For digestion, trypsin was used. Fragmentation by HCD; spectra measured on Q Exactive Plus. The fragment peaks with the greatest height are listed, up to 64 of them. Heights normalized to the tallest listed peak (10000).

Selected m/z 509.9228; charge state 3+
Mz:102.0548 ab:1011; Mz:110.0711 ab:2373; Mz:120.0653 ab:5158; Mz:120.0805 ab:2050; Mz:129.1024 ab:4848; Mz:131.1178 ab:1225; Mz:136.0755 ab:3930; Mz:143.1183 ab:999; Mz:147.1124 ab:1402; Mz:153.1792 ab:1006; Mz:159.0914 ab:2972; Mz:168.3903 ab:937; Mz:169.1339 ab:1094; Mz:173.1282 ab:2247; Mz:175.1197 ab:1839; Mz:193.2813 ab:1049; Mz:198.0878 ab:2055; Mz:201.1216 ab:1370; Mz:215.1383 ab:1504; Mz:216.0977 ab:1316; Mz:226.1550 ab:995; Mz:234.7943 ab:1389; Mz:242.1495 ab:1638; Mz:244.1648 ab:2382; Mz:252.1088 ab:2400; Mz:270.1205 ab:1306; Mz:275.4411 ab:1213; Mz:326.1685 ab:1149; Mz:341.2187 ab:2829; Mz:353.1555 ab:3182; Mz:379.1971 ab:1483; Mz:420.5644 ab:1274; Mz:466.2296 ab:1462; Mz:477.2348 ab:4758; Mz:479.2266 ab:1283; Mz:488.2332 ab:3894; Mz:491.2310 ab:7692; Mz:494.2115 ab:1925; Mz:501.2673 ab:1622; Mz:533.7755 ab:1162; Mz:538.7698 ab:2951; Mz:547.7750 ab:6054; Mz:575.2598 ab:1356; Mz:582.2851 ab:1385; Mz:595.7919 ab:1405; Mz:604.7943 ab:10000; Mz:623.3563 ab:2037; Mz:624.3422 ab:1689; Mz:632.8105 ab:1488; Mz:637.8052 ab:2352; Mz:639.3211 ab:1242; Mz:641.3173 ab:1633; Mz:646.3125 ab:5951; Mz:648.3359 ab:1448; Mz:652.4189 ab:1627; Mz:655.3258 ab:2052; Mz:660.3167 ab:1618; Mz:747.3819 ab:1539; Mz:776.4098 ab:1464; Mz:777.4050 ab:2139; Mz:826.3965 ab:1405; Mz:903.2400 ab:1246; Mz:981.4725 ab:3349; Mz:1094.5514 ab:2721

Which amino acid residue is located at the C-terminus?
Threonine (T).

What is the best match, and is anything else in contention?
TNHIGHTGYLNTVT (very strong, 99%)

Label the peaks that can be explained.
604.7943 b11++
491.2310 b9++
547.7750 b10++
646.3125 b12-H2O++
120.0653 y1
136.0755 immonium Y
981.4725 b9
353.1555 b3
538.7698 b10-H2O++
1094.5514 b10
252.1088 int(NH)
110.0711 immonium H
198.0878 b2-H2O
655.3258 b12++
660.3167 b6
595.7919 b11-H2O++
201.1216 y2-H2O
216.0977 b2
102.0548 y1-H2O

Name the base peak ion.
m/z 604.7943 is due to b11++, that is, the first 11 residues (TNHIGHTGYLN), charge 2+.

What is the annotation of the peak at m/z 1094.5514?
At m/z 1094.5514 the ion is b10, which denotes the first 10 residues (TNHIGHTGYL), charge 1+.

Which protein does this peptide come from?
Small ribosomal subunit protein RACK1 (RACK1, P63244), residues 186 to 199.